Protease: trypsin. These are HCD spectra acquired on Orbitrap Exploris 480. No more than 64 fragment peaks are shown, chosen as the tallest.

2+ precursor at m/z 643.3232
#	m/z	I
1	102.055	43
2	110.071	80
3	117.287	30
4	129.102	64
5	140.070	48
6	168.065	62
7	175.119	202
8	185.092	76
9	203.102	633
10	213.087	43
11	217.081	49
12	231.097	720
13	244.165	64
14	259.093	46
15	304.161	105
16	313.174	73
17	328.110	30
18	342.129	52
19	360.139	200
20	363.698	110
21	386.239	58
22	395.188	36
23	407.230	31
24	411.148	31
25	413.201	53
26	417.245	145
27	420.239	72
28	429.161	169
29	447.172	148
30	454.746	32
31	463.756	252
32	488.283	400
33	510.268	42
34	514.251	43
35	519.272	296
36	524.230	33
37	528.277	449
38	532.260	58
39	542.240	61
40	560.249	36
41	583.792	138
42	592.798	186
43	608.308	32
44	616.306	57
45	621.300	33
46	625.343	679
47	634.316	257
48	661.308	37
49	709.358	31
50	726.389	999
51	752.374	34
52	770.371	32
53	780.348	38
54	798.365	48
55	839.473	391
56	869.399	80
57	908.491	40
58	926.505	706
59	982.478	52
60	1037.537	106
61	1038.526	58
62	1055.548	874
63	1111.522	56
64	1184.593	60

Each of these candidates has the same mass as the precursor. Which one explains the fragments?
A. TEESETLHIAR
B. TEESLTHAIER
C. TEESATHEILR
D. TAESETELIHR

Answer: B
How many b and y ions does each candidate match? 13 for A, 24 for B, 13 for C and 4 for D.

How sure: confident, 99%
Peak annotations:
- 726.389: y6
- 1055.548: y9
- 231.097: b2
- 926.505: y8
- 625.343: y5
- 203.102: a2
- 528.277: y9++
- 488.283: y4
- 839.473: y7
- 519.272: y9-H2O++
- 634.316: precursor-H2O++
- 463.756: y8++
- 175.119: y1
- 360.139: b3
- 592.798: y10++
- 429.161: b4-H2O
- 447.172: b4
- 417.245: y3
- 583.792: y10-H2O++
- 363.698: y6++
- 1037.537: y9-H2O
- 304.161: y2
- 869.399: b8
- 110.071: imm(H)
- 313.174: y5++
- 420.239: y7++
- 542.240: b5-H2O
- 1184.593: y10
- 1038.526: y9-NH3
- 1111.522: b10
- 982.478: b9
- 342.129: b3-H2O
- 217.081: internal-ES
- 798.365: b7
- 259.093: internal-EE
- 102.055: imm(E)
- 213.087: b2-H2O
- 908.491: y8-H2O
- 780.348: b7-H2O
- 661.308: b6
- 454.746: y8-H2O++
- 770.371: a7
- 709.358: y6-NH3